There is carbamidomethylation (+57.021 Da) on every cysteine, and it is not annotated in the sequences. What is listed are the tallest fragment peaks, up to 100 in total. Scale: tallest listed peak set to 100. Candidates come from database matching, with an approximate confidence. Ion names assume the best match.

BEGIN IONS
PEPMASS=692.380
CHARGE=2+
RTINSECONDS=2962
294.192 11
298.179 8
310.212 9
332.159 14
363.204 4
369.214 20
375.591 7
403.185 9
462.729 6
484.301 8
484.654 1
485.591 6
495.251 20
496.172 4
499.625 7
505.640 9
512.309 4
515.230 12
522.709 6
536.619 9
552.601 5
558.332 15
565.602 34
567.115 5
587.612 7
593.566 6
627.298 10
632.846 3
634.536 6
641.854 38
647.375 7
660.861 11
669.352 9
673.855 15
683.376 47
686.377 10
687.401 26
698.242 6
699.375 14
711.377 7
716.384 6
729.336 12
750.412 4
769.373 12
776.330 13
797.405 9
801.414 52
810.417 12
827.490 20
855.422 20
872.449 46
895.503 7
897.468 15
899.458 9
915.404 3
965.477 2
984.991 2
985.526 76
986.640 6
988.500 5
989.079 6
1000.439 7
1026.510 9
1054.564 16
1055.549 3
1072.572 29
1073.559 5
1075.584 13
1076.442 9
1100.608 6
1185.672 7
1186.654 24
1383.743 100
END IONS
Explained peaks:
mz,ion
558.332,y5
686.377,y6 +Q
801.414,y7 +D
872.449,y8 +A
985.526,y9 +I
1072.572,y10 +S
1185.672,y11 +L
641.854,y12²⁺ +P
512.309,b5
897.468,b9
669.352,y6-NH3
855.422,y8-NH3
1054.564,y10-H2O
1055.549,y10-NH3
632.846,y12-H2O²⁺
683.376,parent-H2O²⁺
1383.743,parent
Peptide candidates:
- TPLSIADQAQLAR [99%]
Molecular formula: C59H102N18O20
Calculated monoisotopic mass: 1382.7518 Da
Intensity explained: 48%
Residues whose order the peaks leave open: Q10-R13

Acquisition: The digest was prepared with trypsin. The mass spectrometer was timsTOF Pro.